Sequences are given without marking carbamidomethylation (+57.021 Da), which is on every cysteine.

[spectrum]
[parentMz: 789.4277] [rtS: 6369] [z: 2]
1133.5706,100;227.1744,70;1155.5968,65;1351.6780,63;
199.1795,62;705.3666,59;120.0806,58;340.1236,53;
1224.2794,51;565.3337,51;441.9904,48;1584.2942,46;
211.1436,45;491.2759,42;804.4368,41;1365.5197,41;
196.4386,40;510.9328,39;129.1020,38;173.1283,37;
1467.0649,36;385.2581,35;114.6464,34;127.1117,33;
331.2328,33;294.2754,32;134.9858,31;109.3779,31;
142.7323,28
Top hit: IIAFSNQVSQALMR
Conf.: 0.90
Close rivals: none
Bonds covered: 4 of 13; Source protein: Interleukin 16 (IL16, A0A671TQB0); Residues: 1269-1282; Taxon: Sparus aurata; Precursor neutral mass: 1576.841 Da; Residues the ladder does not order: A3-F4, S5-Q7, S9-R14
Marked peaks:
| m/z | ion |
|---|---|
| 705.3666 | y6 |
| 804.4368 | y7 |
| 1133.5706 | y10 |
| 1351.6780 | y12 |
| 227.1744 | b2 |
| 199.1795 | a2 |
| 120.0806 | F immonium |

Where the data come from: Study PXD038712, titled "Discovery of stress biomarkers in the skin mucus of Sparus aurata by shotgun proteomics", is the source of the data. This sample is of Sparus aurata origin. Recorded for this sample: material: skin mucus; treatment: hypoxia. The enzyme used for digestion was trypsin. The mass spectrometer was Q Exactive.